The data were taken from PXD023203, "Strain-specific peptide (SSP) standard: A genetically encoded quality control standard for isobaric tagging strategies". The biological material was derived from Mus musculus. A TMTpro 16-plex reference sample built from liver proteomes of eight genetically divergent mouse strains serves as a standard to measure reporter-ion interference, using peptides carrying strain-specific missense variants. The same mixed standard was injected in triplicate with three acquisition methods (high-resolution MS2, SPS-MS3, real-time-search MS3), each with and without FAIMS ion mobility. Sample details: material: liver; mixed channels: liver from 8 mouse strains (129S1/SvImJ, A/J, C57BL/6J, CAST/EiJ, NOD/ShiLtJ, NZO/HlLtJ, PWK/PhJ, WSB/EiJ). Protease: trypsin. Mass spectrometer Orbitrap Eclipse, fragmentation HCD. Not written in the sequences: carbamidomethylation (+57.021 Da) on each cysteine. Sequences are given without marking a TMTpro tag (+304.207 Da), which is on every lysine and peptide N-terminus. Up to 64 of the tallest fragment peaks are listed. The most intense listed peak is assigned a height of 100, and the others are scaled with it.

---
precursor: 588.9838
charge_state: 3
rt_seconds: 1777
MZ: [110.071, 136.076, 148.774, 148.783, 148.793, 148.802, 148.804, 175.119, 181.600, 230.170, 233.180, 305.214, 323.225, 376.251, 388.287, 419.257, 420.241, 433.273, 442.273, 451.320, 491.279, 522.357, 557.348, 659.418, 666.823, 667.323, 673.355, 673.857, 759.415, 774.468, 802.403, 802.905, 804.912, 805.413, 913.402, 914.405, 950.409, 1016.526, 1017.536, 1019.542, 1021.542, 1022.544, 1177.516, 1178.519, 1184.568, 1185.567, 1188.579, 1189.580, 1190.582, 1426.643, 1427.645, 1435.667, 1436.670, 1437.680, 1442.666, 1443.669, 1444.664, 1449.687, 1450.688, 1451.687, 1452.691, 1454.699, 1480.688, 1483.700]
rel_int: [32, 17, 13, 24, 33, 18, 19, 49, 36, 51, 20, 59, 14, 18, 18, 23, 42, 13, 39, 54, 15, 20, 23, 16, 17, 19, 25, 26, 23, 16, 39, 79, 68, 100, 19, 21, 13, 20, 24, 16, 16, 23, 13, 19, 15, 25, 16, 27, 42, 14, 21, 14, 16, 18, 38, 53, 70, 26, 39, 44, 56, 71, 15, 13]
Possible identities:
1. DAVTYTEHAK with a sodium ion in place of a proton (+21.982 Da); the site is not settled [weak, 40%]
Precursor neutral mass: 1763.930 Da
Marked peaks: tag ion at 305.214, y1 at 451.320, b1 at 420.241, Imm-H at 110.071, y9^2+ isotope at 673.857, y9^2+ at 673.355, y2 at 522.357, Imm-Y at 136.076, y3 at 659.418, b2 at 491.279